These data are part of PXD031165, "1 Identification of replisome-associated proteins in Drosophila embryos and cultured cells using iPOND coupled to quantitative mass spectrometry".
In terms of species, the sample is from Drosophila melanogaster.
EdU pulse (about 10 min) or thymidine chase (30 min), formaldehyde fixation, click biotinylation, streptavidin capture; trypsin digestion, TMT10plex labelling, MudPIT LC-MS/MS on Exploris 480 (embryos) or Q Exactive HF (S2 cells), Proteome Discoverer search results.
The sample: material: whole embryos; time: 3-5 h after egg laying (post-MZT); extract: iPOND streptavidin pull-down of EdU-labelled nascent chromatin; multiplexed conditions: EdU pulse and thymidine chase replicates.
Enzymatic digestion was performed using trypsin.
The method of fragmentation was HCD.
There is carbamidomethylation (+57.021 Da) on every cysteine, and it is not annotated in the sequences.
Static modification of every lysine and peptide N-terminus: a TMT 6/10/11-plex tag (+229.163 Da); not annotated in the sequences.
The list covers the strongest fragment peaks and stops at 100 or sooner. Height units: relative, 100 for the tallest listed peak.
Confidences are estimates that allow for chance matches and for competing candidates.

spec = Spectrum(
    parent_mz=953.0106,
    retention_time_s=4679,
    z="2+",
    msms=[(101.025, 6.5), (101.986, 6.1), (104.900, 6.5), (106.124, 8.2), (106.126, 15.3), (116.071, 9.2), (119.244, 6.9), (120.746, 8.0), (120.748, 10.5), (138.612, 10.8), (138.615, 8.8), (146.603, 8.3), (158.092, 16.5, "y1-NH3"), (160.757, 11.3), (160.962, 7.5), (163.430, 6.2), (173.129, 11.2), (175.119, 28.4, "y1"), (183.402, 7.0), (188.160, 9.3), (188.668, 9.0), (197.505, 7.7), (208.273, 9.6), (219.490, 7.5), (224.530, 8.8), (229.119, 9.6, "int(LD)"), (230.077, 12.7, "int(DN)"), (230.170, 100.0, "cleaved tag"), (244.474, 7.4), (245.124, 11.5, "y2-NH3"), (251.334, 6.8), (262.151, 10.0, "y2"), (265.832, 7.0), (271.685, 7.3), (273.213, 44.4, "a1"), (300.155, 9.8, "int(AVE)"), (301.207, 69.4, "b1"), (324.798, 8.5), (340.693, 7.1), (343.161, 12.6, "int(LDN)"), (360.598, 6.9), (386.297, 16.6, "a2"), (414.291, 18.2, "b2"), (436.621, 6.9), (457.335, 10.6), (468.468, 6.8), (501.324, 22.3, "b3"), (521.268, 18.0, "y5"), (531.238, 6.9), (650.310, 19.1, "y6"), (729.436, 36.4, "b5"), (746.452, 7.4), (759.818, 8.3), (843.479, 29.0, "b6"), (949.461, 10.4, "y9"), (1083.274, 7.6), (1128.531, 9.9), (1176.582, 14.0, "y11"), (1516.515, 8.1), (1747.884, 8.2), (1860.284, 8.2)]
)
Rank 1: AISLDNIAVEEASTSR (confidence 99%)
Mods: only the fixed ones; Molecular formula: C77[13C]4H138N21[15N]O30; Theoretical neutral mass: 1904.0054 Da; Error: +0.7 ppm; Observed mass: 1904.007 Da; Stretches of unproven order: L4-D5, A8-E10, A12-T14